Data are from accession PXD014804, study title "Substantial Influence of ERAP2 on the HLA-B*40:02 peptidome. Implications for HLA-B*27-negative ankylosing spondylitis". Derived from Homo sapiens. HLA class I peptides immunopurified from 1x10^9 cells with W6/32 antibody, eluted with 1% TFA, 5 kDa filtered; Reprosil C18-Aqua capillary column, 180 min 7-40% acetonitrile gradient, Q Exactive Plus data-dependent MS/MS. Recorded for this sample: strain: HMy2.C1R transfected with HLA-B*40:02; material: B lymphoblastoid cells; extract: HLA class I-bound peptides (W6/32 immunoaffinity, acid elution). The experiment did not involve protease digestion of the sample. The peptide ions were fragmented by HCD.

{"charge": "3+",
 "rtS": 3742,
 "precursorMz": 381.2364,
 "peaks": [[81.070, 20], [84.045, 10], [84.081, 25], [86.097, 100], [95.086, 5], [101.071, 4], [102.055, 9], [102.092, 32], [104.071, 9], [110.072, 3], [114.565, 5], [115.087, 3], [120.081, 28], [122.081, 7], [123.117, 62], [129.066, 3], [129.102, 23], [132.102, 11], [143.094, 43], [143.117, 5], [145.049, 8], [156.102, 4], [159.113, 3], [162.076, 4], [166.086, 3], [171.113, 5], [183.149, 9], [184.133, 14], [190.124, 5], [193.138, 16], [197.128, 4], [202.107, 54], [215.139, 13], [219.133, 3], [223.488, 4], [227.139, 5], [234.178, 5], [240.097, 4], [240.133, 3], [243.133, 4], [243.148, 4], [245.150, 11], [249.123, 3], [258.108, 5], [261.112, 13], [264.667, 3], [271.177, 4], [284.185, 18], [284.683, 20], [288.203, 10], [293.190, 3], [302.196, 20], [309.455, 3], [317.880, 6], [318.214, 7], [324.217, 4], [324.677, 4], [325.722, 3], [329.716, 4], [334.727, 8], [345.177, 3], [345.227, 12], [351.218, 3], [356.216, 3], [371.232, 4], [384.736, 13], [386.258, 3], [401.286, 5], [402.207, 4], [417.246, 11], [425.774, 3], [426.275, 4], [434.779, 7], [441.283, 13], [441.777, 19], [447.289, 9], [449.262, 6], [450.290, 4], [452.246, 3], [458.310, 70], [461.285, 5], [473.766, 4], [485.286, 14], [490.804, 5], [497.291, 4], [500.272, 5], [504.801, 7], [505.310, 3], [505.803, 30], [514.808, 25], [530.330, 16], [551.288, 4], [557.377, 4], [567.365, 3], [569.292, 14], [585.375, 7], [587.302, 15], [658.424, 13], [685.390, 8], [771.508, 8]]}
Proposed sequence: LEQLKIERL
Certainty: 0.99
Modifications: none; Chemical formula: C51H92N14O15; Precursor mass error: +0.6 ppm; Intensity explained: 31%; Cleavages seen: 8 of 8; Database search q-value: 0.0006; Source protein: pre-mRNA 3' end processing protein WDR33 (WDR33, Q9C0J8); Protein positions: 556-564; Protein's organism: Homo sapiens; Residues the ladder does not order: none
Peak labels: 84.045 is E-H2O immonium, 84.081 is K-NH3 immonium, 86.097 is L/I immonium, 101.071 is Q immonium, 102.055 is E immonium, 132.102 is y_1+, 215.139 is a_2+, 243.133 is b_2+, 271.177 is y_2-NH3+, 288.203 is y_2+, 329.716 is y_5++, 371.232 is KIE internal, 386.258 is y_6++, 417.246 is y_3+, 441.283 is y_7-H2O++, 441.777 is y_7-NH3++, 450.290 is y_7++, 497.291 is b_8-NH3++, 505.803 is b_8++, 514.808 is y_8++, 530.330 is y_4+, 658.424 is y_5+, 771.508 is y_6+